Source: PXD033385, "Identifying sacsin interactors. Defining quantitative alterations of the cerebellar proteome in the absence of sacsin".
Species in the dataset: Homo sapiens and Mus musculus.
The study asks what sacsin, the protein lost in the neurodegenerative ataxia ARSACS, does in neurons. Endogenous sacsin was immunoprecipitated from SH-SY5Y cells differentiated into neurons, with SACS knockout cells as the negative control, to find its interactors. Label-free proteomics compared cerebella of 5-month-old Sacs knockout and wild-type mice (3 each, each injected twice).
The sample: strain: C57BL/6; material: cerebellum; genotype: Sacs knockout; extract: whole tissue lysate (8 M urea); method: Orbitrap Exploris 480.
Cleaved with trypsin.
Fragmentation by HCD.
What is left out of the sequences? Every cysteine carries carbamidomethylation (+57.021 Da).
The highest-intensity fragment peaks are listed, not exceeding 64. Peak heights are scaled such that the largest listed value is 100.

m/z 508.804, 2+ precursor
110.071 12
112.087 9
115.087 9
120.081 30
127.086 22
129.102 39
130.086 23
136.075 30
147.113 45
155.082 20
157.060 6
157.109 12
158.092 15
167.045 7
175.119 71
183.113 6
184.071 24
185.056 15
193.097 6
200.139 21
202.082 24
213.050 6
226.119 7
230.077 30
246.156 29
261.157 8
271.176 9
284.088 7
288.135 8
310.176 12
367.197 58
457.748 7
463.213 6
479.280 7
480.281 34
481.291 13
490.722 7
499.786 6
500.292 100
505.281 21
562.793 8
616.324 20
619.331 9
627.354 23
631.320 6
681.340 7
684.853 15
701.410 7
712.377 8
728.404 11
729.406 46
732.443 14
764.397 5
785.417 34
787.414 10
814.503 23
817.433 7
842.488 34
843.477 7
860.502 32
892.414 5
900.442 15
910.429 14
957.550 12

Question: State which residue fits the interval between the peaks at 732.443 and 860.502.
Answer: The gap equals 128.059 and corresponds to glutamine (Q), which has a residue mass of 128.059.

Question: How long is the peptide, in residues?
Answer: Peptide length = 8 residues.

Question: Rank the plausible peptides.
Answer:
#1 RQMSLLLR (confidence 99%)

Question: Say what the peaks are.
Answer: 175.119 is y1, 732.443 is y6, 860.502 is y7, 616.324 is b5, 729.406 is b6, 842.488 is b7, 157.109 is y1-H2O, 158.092 is y1-NH3, 271.176 is y2-NH3, 843.477 is y7-NH3, 712.377 is b6-NH3, 701.410 is a6, 500.292 is p-NH3^2+, 112.087 is immonium R-NH3